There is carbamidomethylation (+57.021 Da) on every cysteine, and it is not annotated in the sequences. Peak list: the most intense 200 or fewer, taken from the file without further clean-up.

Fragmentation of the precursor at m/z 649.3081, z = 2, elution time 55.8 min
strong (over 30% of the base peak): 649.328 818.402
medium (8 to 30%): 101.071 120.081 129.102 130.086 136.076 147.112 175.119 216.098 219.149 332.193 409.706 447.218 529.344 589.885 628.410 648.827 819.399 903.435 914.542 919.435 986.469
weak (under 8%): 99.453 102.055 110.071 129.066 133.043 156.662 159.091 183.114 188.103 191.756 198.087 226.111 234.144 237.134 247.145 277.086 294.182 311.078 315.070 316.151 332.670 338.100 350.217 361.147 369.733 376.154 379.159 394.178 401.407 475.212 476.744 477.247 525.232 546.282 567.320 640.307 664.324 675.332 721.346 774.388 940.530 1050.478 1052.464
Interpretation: QSYTPPSNEFK, very strong, 99%
Mods: none
Calculated mass: 1296.5986 Da
Mass error: +2.3 ppm
Explained intensity: 41%
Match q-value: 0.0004
Protein match: Polycomb protein SCMH1 (Scmh1, Q8K214)
Position in protein: 49-59
Taxon: Mus musculus
Precursor neutral mass: 1296.602 Da
Order taken from the database: Q1-S2, P6-E9
Identified fragments:
a1+: 101.071
imm E: 102.055
imm F: 120.081
y1-H2O+: 129.102
y1-NH3+: 130.086
imm Y: 136.076
y1+: 147.112
a2+: 188.103
b2-H2O+: 198.087
b2+: 216.098
y2+: 294.182
b3-H2O+: 361.147
b3+: 379.159
y7++: 409.706
int PPSNE: 525.232
precursor-H2O++: 640.307
y6+: 721.346
y7+: 818.402
y7+ isotope: 819.399
y8+: 919.435
Probable second peptide in the scan: FVM(+15.99)EVEVDGQK (2+), giving b2+ 247.145, y3+ 332.193, b3+ 394.178, y4+ 447.218, y6+ 675.332, y8+ 903.435, y9+ 1050.478

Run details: Sample species: Mus musculus. The protein sample was treated with trypsin for digestion. Instrument for these spectra: Q Exactive Plus.